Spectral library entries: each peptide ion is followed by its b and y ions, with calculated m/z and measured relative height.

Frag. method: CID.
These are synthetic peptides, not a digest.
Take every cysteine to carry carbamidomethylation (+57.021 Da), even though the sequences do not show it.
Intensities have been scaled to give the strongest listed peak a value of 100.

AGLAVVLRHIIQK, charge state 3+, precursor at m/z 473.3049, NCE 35
* 242.150 -> 13 (b3)
* 275.171 -> 1 (y2)
* 313.187 -> 9 (b4)
* 319.703 -> 1 (y5++)
* 388.255 -> 5 (y3)
* 390.758 -> 2 (b8++)
* 397.753 -> 4 (y6++)
* 412.255 -> 4 (b5)
* 454.295 -> 17 (y7++)
* 459.288 -> 9 (b9++)
* 501.340 -> 3 (y4)
* 503.830 -> 24 (y8++)
* 511.324 -> 1 (b6)
* 515.830 -> 4 (b10++)
* 553.364 -> 51 (y9++)
* 572.372 -> 20 (b11++)
* 588.882 -> 100 (y10++)
* 636.401 -> 13 (b12++)
* 638.398 -> 5 (y5)
* 645.424 -> 72 (y11++)
* 673.935 -> 74 (y12++)

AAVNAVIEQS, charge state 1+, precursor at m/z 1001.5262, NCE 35
* 356.193 -> 2 (b4)
* 427.230 -> 8 (b5)
* 476.235 -> 3 (y4)
* 526.298 -> 23 (b6)
* 575.304 -> 4 (y5)
* 639.382 -> 38 (b7)
* 646.341 -> 3 (y6)
* 760.384 -> 5 (y7)
* 768.425 -> 37 (b8)
* 859.452 -> 3 (y8)
* 896.484 -> 100 (b9)
* 930.489 -> 1 (y9)

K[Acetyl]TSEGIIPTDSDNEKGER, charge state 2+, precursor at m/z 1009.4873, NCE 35
* 361.183 -> 1 (y3)
* 488.235 -> 2 (b4)
* 489.278 -> 2 (y4)
* 618.321 -> 1 (y5)
* 624.279 -> 1 (y11++)
* 658.341 -> 4 (b6)
* 732.363 -> 8 (y6)
* 765.873 -> 2 (y14++)
* 771.425 -> 9 (b7)
* 847.390 -> 1 (y7)
* 873.911 -> 5 (y16++)
* 924.435 -> 1 (y17++)
* 934.422 -> 21 (y8)
* 969.525 -> 1 (b9)
* 1049.449 -> 2 (y9)
* 1084.552 -> 4 (b10)
* 1150.497 -> 2 (y10)
* 1247.550 -> 100 (y11)
* 1286.611 -> 2 (b12)
* 1360.634 -> 19 (y12)
* 1473.718 -> 2 (y13)
* 1529.697 -> 1 (b14)
* 1530.740 -> 6 (y14)
* 1657.792 -> 1 (b15)
* 1746.814 -> 1 (y16)

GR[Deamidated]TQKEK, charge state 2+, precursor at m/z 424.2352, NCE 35
* 147.113 -> 13 (y1)
* 215.114 -> 6 (b2)
* 276.155 -> 6 (y2)
* 316.162 -> 4 (b3)
* 317.182 -> 7 (y5++)
* 351.182 -> 5 (b6++)
* 395.725 -> 30 (y6++)
* 404.250 -> 13 (y3)
* 444.220 -> 2 (b4)
* 532.309 -> 8 (y4)
* 572.315 -> 5 (b5)
* 633.357 -> 100 (y5)
* 701.358 -> 19 (b6)

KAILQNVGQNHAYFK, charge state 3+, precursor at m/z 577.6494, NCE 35
* 200.139 -> 2 (b2)
* 277.687 -> 1 (b5++)
* 294.181 -> 6 (y2)
* 313.223 -> 4 (b3)
* 333.174 -> 2 (y5++)
* 334.708 -> 2 (b6++)
* 384.242 -> 2 (b7++)
* 390.195 -> 2 (y6++)
* 426.307 -> 7 (b4)
* 454.225 -> 2 (y7++)
* 457.245 -> 8 (y3)
* 482.735 -> 13 (y8++)
* 528.282 -> 9 (y4)
* 532.270 -> 7 (y9++)
* 533.804 -> 1 (b10++)
* 554.366 -> 4 (b5)
* 589.291 -> 6 (y10++)
* 602.333 -> 6 (b11++)
* 637.852 -> 11 (b12++)
* 653.320 -> 11 (y11++)
* 665.341 -> 5 (y5)
* 668.409 -> 12 (b6)
* 709.862 -> 36 (y12++)
* 719.383 -> 9 (b13++)
* 766.404 -> 46 (y13++)
* 767.477 -> 15 (b7)
* 779.383 -> 14 (y6)
* 792.918 -> 35 (b14++)
* 801.923 -> 100 (y14++)
* 824.499 -> 3 (b8)
* 907.442 -> 4 (y7)
* 952.557 -> 2 (b9)
* 964.464 -> 24 (y8)
* 1063.532 -> 2 (y9)
* 1066.600 -> 2 (b10)
* 1177.575 -> 3 (y10)

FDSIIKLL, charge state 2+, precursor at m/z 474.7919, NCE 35
* 243.686 -> 1 (y4++)
* 245.186 -> 22 (y2)
* 263.103 -> 61 (b2)
* 343.744 -> 3 (y6++)
* 350.135 -> 13 (b3)
* 373.281 -> 26 (y3)
* 409.245 -> 8 (b7++)
* 463.219 -> 12 (b4)
* 486.365 -> 59 (y4)
* 576.303 -> 16 (b5)
* 599.449 -> 14 (y5)
* 686.481 -> 100 (y6)
* 704.398 -> 14 (b6)
* 801.508 -> 5 (y7)
* 817.482 -> 37 (b7)

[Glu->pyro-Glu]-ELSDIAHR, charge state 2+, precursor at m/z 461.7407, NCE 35
* 175.119 -> 14 (y1)
* 225.123 -> 8 (b2)
* 248.653 -> 10 (y4++)
* 306.167 -> 7 (y5++)
* 312.178 -> 45 (y2)
* 349.683 -> 25 (y6++)
* 383.215 -> 100 (y3)
* 427.182 -> 51 (b4)
* 496.299 -> 39 (y4)
* 540.266 -> 15 (b5)
* 611.326 -> 13 (y5)
* 698.358 -> 5 (y6)
* 748.362 -> 11 (b7)

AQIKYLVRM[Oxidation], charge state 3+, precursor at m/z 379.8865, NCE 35
* 166.053 -> 6 (y1)
* 200.103 -> 20 (b2)
* 211.115 -> 4 (y3++)
* 221.145 -> 1 (b4++)
* 267.657 -> 4 (y4++)
* 302.676 -> 3 (b5++)
* 313.187 -> 4 (b3)
* 322.154 -> 13 (y2)
* 349.189 -> 6 (y5++)
* 359.218 -> 11 (b6++)
* 408.753 -> 2 (b7++)
* 413.236 -> 14 (y6++)
* 421.223 -> 30 (y3)
* 441.282 -> 2 (b4)
* 469.778 -> 100 (y7++)
* 486.803 -> 7 (b8++)
* 534.307 -> 20 (y4)
* 604.345 -> 7 (b5)
* 697.370 -> 5 (y5)
* 717.429 -> 3 (b6)

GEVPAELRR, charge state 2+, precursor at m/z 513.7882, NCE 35
* 175.119 -> 7 (y1)
* 187.071 -> 4 (b2)
* 286.140 -> 1 (b3)
* 322.696 -> 1 (y5++)
* 371.222 -> 49 (y6++)
* 420.756 -> 100 (y7++)
* 426.732 -> 2 (b8++)
* 444.304 -> 9 (y3)
* 485.277 -> 3 (y8++)
* 573.347 -> 1 (y4)
* 583.272 -> 2 (b6)
* 644.384 -> 3 (y5)
* 741.437 -> 12 (y6)
* 852.457 -> 8 (b8)

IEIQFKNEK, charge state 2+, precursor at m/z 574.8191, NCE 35
* 243.134 -> 23 (b2)
* 259.650 -> 2 (y4++)
* 276.155 -> 4 (y2)
* 333.184 -> 3 (y5++)
* 356.218 -> 36 (b3)
* 380.224 -> 2 (b6++)
* 390.198 -> 8 (y3)
* 397.214 -> 5 (y6++)
* 437.245 -> 5 (b7++)
* 453.756 -> 35 (y7++)
* 484.277 -> 4 (b4)
* 501.766 -> 11 (b8++)
* 518.293 -> 67 (y4)
* 631.345 -> 6 (b5)
* 665.362 -> 9 (y5)
* 759.440 -> 9 (b6)
* 793.420 -> 100 (y6)
* 873.483 -> 3 (b7)
* 906.504 -> 12 (y7)
* 1002.525 -> 8 (b8)
* 1035.547 -> 2 (y8)

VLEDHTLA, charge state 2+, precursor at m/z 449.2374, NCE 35
* 203.139 -> 2 (y2)
* 213.160 -> 38 (b2)
* 304.187 -> 1 (y3)
* 342.202 -> 4 (b3)
* 343.161 -> 2 (y6++)
* 348.172 -> 5 (b6++)
* 399.703 -> 5 (y7++)
* 404.714 -> 43 (b7++)
* 441.246 -> 22 (y4)
* 556.273 -> 10 (y5)
* 594.288 -> 4 (b5)
* 685.315 -> 100 (y6)
* 695.336 -> 11 (b6)
* 798.399 -> 11 (y7)
* 808.420 -> 19 (b7)

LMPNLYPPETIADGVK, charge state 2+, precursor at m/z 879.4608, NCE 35
* 569.312 -> 3 (b5)
* 732.375 -> 24 (b6)
* 757.398 -> 100 (y14++)
* 822.919 -> 2 (y15++)
* 829.428 -> 1 (b7)
* 929.494 -> 2 (y9)
* 1026.547 -> 47 (y10)
* 1189.610 -> 12 (y11)
* 1302.694 -> 1 (y12)
* 1513.790 -> 2 (y14)

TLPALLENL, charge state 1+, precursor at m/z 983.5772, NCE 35
* 488.271 -> 1 (y4)
* 496.313 -> 5 (b5)
* 601.356 -> 5 (y5)
* 609.397 -> 12 (b6)
* 738.440 -> 19 (b7)
* 769.445 -> 100 (y7)
* 852.483 -> 18 (b8)

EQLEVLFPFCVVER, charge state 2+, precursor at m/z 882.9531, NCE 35
* 371.193 -> 2 (b3)
* 403.230 -> 2 (y3)
* 453.729 -> 3 (y7++)
* 500.235 -> 2 (b4)
* 502.298 -> 2 (y4)
* 583.805 -> 1 (y9++)
* 599.304 -> 6 (b5)
* 662.329 -> 3 (y5)
* 712.388 -> 20 (b6)
* 754.403 -> 1 (y12++)
* 809.397 -> 2 (y6)
* 859.456 -> 35 (b7)
* 906.450 -> 100 (y7)
* 1053.519 -> 73 (y8)
* 1103.577 -> 1 (b9)
* 1166.603 -> 32 (y9)
* 1265.671 -> 10 (y10)
* 1362.676 -> 2 (b11)
* 1394.714 -> 3 (y11)
* 1507.798 -> 2 (y12)